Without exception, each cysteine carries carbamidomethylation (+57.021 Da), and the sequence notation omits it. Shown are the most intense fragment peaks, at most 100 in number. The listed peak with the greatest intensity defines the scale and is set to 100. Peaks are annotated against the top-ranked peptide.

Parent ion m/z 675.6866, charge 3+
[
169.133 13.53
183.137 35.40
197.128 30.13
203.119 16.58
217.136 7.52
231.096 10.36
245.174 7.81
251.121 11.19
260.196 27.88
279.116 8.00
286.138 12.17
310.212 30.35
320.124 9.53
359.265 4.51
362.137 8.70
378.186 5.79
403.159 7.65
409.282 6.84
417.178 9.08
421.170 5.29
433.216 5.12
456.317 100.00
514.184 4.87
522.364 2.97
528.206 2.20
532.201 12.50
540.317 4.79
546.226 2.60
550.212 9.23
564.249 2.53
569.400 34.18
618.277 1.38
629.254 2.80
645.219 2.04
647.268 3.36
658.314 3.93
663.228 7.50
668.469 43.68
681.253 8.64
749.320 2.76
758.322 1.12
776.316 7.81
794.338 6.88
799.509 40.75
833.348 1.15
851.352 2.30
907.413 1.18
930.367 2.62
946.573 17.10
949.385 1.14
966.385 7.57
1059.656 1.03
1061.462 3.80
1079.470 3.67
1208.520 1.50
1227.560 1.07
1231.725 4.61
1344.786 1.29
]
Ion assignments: 260.196 is y2+; 359.265 is y3+; 456.317 is y4+; 569.400 is y5+; 668.469 is y6+; 799.509 is y7+; 946.573 is y8+; 1059.656 is y9+; 1344.786 is y12+; 320.124 is b3+; 421.170 is b4+; 550.212 is b5+; 681.253 is b6+; 794.338 is b7+; 851.352 is b8+; 966.385 is b9+; 1079.470 is b10+; 403.159 is b4-H2O+; 532.201 is b5-H2O+; 833.348 is b8-H2O+; 1061.462 is b10-H2O+; 1208.520 is b11-H2O+; 169.133 is int(PV-CO); 197.128 is int(PV); 231.096 is int(TE); 251.121 is int(FM-CO); 279.116 is int(FM); 286.138 is int(LGD); 310.212 is int(VLP); 362.137 is int(TEM); 378.186 is int(FMV); 409.282 is int(VLPV); 417.178 is int(MLGD)
ID: DGFTEMLGDLFMVLPVIK (confidence 0.99)
Mods: none; Error: +0.8 ppm

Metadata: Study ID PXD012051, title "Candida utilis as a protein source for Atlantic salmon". The analysed material came from Salmo salar. Sample conditions: material: blood plasma. The peptides result from digestion with trypsin. Spectrometer: Q Exactive.